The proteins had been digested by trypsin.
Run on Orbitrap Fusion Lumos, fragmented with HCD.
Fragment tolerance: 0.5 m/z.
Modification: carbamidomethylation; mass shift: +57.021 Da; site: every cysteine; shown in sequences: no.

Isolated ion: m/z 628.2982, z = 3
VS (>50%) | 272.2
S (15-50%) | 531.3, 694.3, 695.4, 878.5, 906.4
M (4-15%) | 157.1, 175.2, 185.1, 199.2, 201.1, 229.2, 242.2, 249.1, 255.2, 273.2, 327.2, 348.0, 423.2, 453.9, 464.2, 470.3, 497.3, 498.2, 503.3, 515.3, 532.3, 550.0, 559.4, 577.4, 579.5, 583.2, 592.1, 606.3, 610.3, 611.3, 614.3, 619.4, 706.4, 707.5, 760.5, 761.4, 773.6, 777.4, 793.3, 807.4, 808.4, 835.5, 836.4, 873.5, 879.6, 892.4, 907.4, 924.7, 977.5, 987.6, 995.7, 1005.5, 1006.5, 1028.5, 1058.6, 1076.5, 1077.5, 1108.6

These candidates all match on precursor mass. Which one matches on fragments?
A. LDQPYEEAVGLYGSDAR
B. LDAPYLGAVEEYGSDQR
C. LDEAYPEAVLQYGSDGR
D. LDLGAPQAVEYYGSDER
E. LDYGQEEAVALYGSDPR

LDYGQEEAVALYGSDPR, labeled E. Series b and y, matched ions: 3 for A, 3 for B, 5 for C, 6 for D and 15 for E.

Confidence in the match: very high
Fragment matches:
  175.2 y1
  201.1 a2
  229.2 b2
  255.2 y2-17
  272.2 y2
  453.9 b8(2+)
  503.3 b9(2+)
  531.3 y5
  532.3 y5+i
  559.4 b5-18
  577.4 b5
  694.3 y6
  695.4 y6+i
  706.4 b6
  807.4 y7
  808.4 y7+i
  835.5 b7
  836.4 b7+i
  878.5 y8
  879.6 y8+i
  906.4 b8
  907.4 b8+i
  977.5 y9
  1005.5 b9
  1006.5 b9+i
  1076.5 b10
  1077.5 b10+i